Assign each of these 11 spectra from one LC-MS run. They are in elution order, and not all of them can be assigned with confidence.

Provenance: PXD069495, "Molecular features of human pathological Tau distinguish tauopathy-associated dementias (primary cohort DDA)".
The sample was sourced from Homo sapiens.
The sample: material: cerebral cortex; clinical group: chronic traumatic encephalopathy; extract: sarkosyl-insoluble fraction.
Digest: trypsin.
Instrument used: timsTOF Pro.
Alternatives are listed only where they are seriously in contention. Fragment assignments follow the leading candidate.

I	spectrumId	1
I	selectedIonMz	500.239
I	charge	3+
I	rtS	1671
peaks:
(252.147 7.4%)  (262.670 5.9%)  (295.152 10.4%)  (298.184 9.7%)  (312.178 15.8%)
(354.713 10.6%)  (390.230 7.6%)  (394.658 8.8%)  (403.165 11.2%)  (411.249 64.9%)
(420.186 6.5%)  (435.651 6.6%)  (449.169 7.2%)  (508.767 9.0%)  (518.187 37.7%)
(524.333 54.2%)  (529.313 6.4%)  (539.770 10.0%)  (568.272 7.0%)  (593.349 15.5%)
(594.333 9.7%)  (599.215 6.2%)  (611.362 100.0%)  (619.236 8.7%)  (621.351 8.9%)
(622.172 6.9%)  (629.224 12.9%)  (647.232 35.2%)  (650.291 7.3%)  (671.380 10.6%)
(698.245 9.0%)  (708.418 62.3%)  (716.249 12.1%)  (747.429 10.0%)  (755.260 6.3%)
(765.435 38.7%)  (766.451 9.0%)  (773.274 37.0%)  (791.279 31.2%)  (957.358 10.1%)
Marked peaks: 312.18 -> y(2)+; 411.25 -> y(3)+; 524.33 -> y(4)+; 262.67 -> y(4)++; 611.36 -> y(5)+; 708.42 -> y(6)+; 354.71 -> y(6)++; 765.44 -> y(7)+; 539.77 -> y(10)++; 647.23 -> b(5)+; 791.28 -> b(7)+; 295.15 -> y(2)-NH3+; 593.35 -> y(5)-H2O+; 594.33 -> y(5)-NH3+; 747.43 -> y(7)-H2O+; 403.17 -> b(3)-H2O+; 518.19 -> b(4)-H2O+; 629.22 -> b(5)-H2O+; 716.25 -> b(6)-H2O+; 773.27 -> b(7)-H2O+; 957.36 -> b(9)-H2O+; 619.24 -> a(5)+
Candidate: QEYDE[-18.0106]SGPSIVHR
Confidence: possible
Competing matches: QEYD[-18.0106]ESGPSIVHR, unlikely; QEYDES[-18.0106]GPSIVHR, unlikely
Precursor neutral mass: 1497.695 Da

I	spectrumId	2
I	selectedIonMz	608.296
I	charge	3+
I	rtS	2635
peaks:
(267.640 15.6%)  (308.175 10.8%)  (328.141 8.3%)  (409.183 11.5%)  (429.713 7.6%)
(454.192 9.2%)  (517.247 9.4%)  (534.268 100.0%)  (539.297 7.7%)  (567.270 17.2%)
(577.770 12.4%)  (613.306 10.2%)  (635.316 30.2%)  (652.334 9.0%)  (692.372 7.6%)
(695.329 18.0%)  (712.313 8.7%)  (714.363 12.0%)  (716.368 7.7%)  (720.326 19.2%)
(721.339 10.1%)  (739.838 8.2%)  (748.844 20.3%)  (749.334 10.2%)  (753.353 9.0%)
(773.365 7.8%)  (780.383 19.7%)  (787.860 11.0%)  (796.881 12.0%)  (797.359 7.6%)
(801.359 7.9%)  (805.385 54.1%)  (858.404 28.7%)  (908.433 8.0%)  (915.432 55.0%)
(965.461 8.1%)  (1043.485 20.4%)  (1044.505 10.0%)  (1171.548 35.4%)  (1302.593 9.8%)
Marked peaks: 534.27 -> y(4)+; 267.64 -> y(4)++; 635.32 -> y(5)+; 858.40 -> y(8)+; 429.71 -> y(8)++; 915.43 -> y(9)+; 1043.49 -> y(10)+; 1171.55 -> y(11)+; 1302.59 -> y(12)+; 720.33 -> y(13)++; 748.84 -> y(14)++; 805.39 -> y(15)++; 652.33 -> b(6)+; 780.38 -> b(7)+; 908.43 -> b(8)+; 965.46 -> b(9)+; 517.25 -> y(4)-NH3+; 714.36 -> y(6)-H2O+; 577.77 -> y(11)-NH3++; 739.84 -> y(14)-H2O++; 796.88 -> y(15)-NH3++
Candidate: NVLGHMQQGGS[-18.0106]PTPFDR
Confidence: possible
Competing matches: NVLGHMQQGGSPT[-18.0106]PFDR, unlikely
Precursor neutral mass: 1821.866 Da

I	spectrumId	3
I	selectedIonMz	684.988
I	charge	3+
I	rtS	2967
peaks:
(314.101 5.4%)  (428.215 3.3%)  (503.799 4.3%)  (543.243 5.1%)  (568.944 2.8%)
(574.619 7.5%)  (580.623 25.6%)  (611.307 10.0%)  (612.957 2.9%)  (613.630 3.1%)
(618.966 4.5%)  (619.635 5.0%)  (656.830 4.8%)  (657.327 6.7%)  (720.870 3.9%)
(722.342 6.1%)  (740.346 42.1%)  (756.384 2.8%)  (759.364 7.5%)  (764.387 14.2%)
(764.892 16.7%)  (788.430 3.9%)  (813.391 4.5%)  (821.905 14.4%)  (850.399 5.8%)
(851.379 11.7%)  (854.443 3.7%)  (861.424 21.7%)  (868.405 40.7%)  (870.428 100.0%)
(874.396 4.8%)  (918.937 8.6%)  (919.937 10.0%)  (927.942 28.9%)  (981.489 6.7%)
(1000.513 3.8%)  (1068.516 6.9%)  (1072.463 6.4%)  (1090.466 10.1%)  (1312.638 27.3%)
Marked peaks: 611.31 -> y(5)+; 740.35 -> y(6)+; 868.41 -> y(7)+; 981.49 -> y(8)+; 1068.52 -> y(9)+; 1312.64 -> y(11)+; 656.83 -> y(11)++; 720.87 -> y(12)++; 764.39 -> y(13)++; 821.91 -> y(14)++; 870.43 -> y(15)++; 580.62 -> y(15)+++; 927.94 -> y(16)++; 618.97 -> y(16)+++; 314.10 -> b(3)+; 1072.46 -> b(10)+; 722.34 -> y(6)-H2O+; 850.40 -> y(7)-H2O+; 851.38 -> y(7)-NH3+; 813.39 -> y(14)-NH3++; 861.42 -> y(15)-H2O++; 918.94 -> y(16)-H2O++; 428.22 -> internal PDSK; 657.33 -> y(11)++ 13C; 764.89 -> y(13)++ 13C
Candidate: DT[-18.0106]DPDSKPFSLQETYEAK
Confidence: possible
Competing matches: D[-18.0106]TDPDSKPFSLQETYEAK, unlikely; DTD[-18.0106]PDSKPFSLQETYEAK, unlikely
Precursor neutral mass: 2051.942 Da

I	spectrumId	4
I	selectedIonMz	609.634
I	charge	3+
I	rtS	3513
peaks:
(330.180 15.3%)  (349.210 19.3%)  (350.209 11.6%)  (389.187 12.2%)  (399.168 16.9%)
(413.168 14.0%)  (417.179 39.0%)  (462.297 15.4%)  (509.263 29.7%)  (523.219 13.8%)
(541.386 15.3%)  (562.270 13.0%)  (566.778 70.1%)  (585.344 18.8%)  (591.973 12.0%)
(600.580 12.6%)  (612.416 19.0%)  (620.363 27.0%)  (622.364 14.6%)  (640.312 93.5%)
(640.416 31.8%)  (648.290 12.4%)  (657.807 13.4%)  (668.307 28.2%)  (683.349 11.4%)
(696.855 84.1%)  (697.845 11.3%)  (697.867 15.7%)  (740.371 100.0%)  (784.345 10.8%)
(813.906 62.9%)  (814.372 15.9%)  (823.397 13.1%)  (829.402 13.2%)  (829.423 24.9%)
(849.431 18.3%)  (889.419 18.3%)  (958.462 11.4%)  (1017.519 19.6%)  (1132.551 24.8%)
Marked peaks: 349.21 -> y(3)+; 462.30 -> y(4)+; 620.36 -> y(6)+; 889.42 -> y(9)+; 1017.52 -> y(10)+; 509.26 -> y(10)++; 1132.55 -> y(11)+; 566.78 -> y(11)++; 640.31 -> y(12)++; 696.86 -> y(13)++; 740.37 -> y(14)++; 813.91 -> y(15)++; 849.43 -> y(16)++; 417.18 -> b(4)-H2O+
Candidate: EAFSLFDKD[-18.0106]GDGTITTK
Confidence: possible
Competing matches: EAFSLFDKDGD[-18.0106]GTITTK, possible
Precursor neutral mass: 1825.880 Da

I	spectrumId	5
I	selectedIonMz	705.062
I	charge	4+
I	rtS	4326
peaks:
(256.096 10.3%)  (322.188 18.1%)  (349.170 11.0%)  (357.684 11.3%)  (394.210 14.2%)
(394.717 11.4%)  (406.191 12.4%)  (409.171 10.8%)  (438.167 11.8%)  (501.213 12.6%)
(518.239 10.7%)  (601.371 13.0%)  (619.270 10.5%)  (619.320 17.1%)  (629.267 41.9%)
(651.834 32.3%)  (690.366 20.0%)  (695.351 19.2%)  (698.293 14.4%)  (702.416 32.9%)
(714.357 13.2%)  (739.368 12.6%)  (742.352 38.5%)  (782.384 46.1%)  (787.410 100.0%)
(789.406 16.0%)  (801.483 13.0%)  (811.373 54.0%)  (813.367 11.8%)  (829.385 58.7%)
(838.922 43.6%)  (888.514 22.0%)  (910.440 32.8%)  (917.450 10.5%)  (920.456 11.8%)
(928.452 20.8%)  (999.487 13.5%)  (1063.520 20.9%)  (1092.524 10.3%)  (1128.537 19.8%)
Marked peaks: 619.32 -> y(5)+; 690.37 -> y(6)+; 787.41 -> y(7)+; 394.21 -> y(7)++; 1063.52 -> y(9)+; 501.21 -> b(4)+; 629.27 -> b(5)+; 742.35 -> b(6)+; 829.39 -> b(7)+; 928.45 -> b(8)+; 999.49 -> b(9)+; 698.29 -> b(12)++; 811.37 -> b(7)-H2O+; 406.19 -> b(7)-H2O++; 910.44 -> b(8)-H2O+; 714.36 -> a(6)+
Candidate: AYHEQLSVAEITNAC[+71.0371]FEPANQMVK plus an iron(III) ion in place of three protons (+52.911 Da), site not determined
Confidence: possible
Precursor neutral mass: 2816.219 Da

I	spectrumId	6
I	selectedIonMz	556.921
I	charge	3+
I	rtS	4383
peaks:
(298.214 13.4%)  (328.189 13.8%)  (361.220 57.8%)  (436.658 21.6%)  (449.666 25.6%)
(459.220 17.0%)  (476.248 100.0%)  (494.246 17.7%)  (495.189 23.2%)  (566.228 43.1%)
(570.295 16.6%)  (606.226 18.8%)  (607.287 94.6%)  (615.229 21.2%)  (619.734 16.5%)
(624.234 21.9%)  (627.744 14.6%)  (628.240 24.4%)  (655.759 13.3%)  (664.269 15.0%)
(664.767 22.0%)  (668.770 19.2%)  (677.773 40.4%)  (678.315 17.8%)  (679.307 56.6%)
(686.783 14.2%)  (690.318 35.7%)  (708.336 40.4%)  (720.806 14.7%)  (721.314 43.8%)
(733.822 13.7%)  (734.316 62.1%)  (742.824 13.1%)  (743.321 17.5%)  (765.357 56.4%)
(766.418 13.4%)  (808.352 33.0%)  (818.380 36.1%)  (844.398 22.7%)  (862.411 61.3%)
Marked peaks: 361.22 -> y(3)+; 476.25 -> y(4)+; 607.29 -> y(5)+; 708.34 -> y(6)+; 765.36 -> y(7)+; 862.41 -> y(8)+; 742.82 -> y(13)++; 298.21 -> b(3)+; 459.22 -> y(4)-NH3+; 844.40 -> y(8)-H2O+; 743.32 -> y(13)++ 13C
Candidate: AILVDLEPGTMDSVR plus an iron(III) ion in place of three protons (+52.911 Da), site not determined
Confidence: probable
Precursor neutral mass: 1667.741 Da

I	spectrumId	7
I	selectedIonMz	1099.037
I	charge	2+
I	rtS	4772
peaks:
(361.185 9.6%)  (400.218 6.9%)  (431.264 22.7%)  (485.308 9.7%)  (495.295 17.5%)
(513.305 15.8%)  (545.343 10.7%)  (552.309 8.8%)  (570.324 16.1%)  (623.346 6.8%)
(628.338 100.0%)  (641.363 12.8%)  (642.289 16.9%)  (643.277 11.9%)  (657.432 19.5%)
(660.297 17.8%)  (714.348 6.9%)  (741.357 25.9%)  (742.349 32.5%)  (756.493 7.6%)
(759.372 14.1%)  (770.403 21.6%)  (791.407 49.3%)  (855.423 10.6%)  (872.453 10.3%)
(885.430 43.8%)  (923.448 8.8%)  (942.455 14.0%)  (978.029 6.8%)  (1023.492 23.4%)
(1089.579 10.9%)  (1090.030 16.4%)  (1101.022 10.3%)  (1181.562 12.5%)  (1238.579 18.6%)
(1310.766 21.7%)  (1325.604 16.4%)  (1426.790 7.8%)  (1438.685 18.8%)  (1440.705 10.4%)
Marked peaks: 361.19 -> y(3)+; 628.34 -> y(6)+; 791.41 -> y(7)+; 1023.49 -> y(9)+; 1181.56 -> y(11)+; 1238.58 -> y(12)+; 1325.60 -> y(13)+; 1438.69 -> y(14)+; 660.30 -> b(6)+; 759.37 -> b(7)+; 872.45 -> b(8)+; 642.29 -> b(6)-H2O+; 643.28 -> b(6)-NH3+; 741.36 -> b(7)-H2O+; 742.35 -> b(7)-NH3+; 855.42 -> b(8)-NH3+; 942.46 -> b(9)-NH3+; 1090.03 -> parent-H2O++
Candidate: DLYANT[-18.0106]VLSGGTTMYPGIADR
Confidence: unlikely
Competing matches: D[-18.0106]LYANTVLSGGTTMYPGIADR, unlikely
Precursor neutral mass: 2196.059 Da

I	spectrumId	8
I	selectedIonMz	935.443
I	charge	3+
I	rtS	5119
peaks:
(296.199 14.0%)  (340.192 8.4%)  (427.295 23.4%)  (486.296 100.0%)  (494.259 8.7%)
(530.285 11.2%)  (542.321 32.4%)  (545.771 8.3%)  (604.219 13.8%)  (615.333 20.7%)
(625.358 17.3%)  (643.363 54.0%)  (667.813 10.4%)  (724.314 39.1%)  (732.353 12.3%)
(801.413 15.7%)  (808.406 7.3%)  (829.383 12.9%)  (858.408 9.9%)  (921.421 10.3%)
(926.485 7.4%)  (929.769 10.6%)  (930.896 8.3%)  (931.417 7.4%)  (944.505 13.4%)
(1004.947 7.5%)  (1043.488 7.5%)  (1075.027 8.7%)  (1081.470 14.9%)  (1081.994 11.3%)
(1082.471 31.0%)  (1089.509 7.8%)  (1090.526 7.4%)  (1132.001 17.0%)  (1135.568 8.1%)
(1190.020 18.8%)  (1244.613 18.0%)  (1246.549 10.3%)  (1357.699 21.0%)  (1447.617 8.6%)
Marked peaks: 486.30 -> y(4)+; 615.33 -> y(5)+; 801.41 -> y(6)+; 1089.51 -> y(8)+; 1447.62 -> y(11)+; 724.31 -> y(11)++; 930.90 -> y(15)++; 1081.47 -> y(18)++; 1132.00 -> y(19)++; 427.30 -> b(4)+; 542.32 -> b(5)+; 643.36 -> b(6)+; 944.51 -> b(9)+; 1244.61 -> b(12)+; 1357.70 -> b(13)+; 296.20 -> b(3)-H2O+; 625.36 -> b(6)-H2O+; 926.49 -> b(9)-H2O+; 929.77 -> parent-NH3+++; 604.22 -> internal ENC[+71.0371]W
Candidate: LTVIDTPGFGDQINN[+0.9840]ENC[+71.0371]WEPIEK
Confidence: possible
Competing matches: LTVIDTPGFGDQIN[+0.9840]NENC[+71.0371]WEPIEK, possible
Precursor neutral mass: 2803.307 Da

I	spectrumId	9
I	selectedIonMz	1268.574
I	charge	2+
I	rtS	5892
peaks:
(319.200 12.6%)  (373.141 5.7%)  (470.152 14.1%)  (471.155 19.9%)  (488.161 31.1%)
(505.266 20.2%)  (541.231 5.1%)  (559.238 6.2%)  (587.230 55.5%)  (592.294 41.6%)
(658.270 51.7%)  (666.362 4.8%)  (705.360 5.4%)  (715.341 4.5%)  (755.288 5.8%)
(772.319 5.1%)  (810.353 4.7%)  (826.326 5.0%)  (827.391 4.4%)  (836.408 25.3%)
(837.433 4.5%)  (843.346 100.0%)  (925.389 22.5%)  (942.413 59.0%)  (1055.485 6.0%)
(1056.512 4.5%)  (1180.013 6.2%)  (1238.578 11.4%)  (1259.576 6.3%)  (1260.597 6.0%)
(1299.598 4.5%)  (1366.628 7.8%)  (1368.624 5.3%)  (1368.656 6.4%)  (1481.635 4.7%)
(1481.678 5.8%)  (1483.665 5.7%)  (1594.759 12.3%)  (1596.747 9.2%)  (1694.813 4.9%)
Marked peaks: 319.20 -> y(3)+; 505.27 -> y(5)+; 592.29 -> y(6)+; 836.41 -> y(8)+; 1238.58 -> y(11)+; 1366.63 -> y(13)+; 1481.68 -> y(14)+; 1594.76 -> y(15)+; 373.14 -> b(4)+; 488.16 -> b(5)+; 587.23 -> b(6)+; 658.27 -> b(7)+; 772.32 -> b(8)+; 843.35 -> b(9)+; 942.41 -> b(10)+; 1055.49 -> b(11)+; 470.15 -> b(5)-H2O+; 755.29 -> b(8)-NH3+; 826.33 -> b(9)-NH3+; 925.39 -> b(10)-NH3+; 559.24 -> a(6)+; 1259.58 -> parent-H2O++
Candidate: [+27.9949]-AEGSDVANAVLDGADC[+71.0371]IMLSGETAK
Confidence: probable
Modifications: formylation on the N-terminus and propionamide on C16
Theoretical neutral mass: 2535.1469 Da
Intensity explained: 82%
Precursor neutral mass: 2535.133 Da

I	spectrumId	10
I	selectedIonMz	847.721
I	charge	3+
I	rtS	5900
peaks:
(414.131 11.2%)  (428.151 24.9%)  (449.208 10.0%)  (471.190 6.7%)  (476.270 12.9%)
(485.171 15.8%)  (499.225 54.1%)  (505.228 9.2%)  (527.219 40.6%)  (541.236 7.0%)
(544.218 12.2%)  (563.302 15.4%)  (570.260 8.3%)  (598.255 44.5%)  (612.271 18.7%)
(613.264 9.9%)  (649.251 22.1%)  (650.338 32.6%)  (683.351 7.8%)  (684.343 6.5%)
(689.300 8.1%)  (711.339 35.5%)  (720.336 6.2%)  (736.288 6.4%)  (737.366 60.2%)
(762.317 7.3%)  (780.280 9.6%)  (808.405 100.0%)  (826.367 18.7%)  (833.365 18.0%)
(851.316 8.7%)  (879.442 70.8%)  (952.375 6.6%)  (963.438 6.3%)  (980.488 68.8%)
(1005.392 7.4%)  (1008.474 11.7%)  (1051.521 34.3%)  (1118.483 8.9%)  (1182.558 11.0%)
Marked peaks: 476.27 -> y(4)+; 563.30 -> y(5)+; 650.34 -> y(6)+; 737.37 -> y(7)+; 808.41 -> y(8)+; 879.44 -> y(9)+; 980.49 -> y(10)+; 1051.52 -> y(11)+; 1182.56 -> y(12)+; 720.34 -> y(14)++; 428.15 -> b(3)+; 527.22 -> b(4)+; 598.26 -> b(5)+; 711.34 -> b(6)+; 826.37 -> b(7)+; 963.44 -> y(18)-H2O++; 499.23 -> a(4)+; 570.26 -> a(5)+; 414.13 -> internal C[+47.9847]YV; 485.17 -> internal C[+47.9847]YVA; 505.23 -> internal LDFE
Candidate: LC[+47.9847]YVALDFEQEMATAASSSSLEK
Confidence: probable
Modifications: trioxidation on C2
Theoretical neutral mass: 2540.1298 Da
Intensity explained: 78%
Precursor neutral mass: 2540.141 Da

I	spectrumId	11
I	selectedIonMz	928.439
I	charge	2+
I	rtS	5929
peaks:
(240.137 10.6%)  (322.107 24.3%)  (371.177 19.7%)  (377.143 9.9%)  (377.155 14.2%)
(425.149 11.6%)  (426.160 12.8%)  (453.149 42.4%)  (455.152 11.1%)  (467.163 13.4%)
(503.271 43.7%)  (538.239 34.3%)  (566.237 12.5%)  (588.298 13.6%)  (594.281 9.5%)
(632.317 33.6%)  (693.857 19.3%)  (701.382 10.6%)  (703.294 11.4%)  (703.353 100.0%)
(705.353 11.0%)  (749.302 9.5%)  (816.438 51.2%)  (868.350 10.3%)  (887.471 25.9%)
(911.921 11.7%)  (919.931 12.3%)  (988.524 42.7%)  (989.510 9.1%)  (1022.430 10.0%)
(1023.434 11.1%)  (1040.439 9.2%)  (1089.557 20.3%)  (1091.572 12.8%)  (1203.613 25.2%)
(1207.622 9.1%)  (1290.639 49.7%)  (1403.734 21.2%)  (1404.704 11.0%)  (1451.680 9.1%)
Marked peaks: 503.27 -> y(4)+; 632.32 -> y(5)+; 703.35 -> y(6)+; 816.44 -> y(7)+; 887.47 -> y(8)+; 988.52 -> y(9)+; 1089.56 -> y(10)+; 1203.61 -> y(11)+; 1290.64 -> y(12)+; 1403.73 -> y(13)+; 322.11 -> b(3)+; 453.15 -> b(4)+; 566.24 -> b(5)+; 868.35 -> b(8)+; 1040.44 -> b(10)+; 693.86 -> y(13)-NH3++; 749.30 -> b(7)-H2O+; 1022.43 -> b(10)-H2O+; 538.24 -> a(5)+; 919.93 -> parent-NH3++; 1023.43 -> b(10)-H2O+ 13C
Candidate: AVC[+47.9847]MLSNTTAIAEAWAR
Confidence: probable
Modifications: trioxidation on C3
Theoretical neutral mass: 1854.8604 Da
Intensity explained: 73%
Precursor neutral mass: 1854.863 Da